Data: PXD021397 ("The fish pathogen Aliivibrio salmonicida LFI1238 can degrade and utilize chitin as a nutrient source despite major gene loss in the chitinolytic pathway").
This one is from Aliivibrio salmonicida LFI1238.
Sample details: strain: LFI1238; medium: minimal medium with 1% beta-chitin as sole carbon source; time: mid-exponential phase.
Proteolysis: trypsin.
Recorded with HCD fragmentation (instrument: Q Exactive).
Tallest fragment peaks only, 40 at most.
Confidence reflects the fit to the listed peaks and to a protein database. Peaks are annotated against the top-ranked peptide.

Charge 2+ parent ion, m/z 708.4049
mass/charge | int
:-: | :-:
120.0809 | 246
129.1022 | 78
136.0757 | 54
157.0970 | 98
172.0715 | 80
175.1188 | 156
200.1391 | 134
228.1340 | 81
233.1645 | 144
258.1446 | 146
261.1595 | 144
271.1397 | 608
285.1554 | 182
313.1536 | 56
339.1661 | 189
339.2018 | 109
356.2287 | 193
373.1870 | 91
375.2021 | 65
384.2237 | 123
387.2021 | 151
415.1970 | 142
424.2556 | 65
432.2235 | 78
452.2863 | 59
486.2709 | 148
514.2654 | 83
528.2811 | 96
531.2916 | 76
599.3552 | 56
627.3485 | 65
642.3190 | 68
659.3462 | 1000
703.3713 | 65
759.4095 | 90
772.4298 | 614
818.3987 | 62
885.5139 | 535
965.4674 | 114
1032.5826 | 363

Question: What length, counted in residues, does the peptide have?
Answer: Peptide length = 13 residues.

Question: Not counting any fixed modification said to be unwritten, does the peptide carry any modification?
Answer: No modifications to list.

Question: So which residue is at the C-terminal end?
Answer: R (arginine).

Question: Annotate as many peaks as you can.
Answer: {"imm. F": 120.0809, "a2": 129.1022, "b2": 157.0970, "internal-GN": 172.0715, "y1": 175.1188, "internal-NL-28": 200.1391, "internal-NL": 228.1340, "internal-LF-28": 233.1645, "internal-LF": 261.1595, "b3": 271.1397, "internal-GNL": 285.1554, "a4": 356.2287, "internal-NLF": 375.2021, "b4": 384.2237, "y3-17": 387.2021, "internal-GNLF": 432.2235, "b5-17": 514.2654, "b5": 531.2916, "b6-17": 627.3485, "y6-17": 642.3190, "y6": 659.3462, "y7": 772.4298, "y8": 885.5139, "y9": 1032.5826}

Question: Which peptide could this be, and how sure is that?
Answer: VGNLFILPASQTR
Certainty: 0.99

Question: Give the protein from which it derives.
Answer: Septum site-determining protein MinD (minD, B6EIV7), residues 80 to 92.

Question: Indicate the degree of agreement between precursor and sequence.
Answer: The error is +1.4 ppm, given a calculated m/z of 708.4039.

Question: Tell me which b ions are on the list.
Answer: b2, b3, b4 and b5.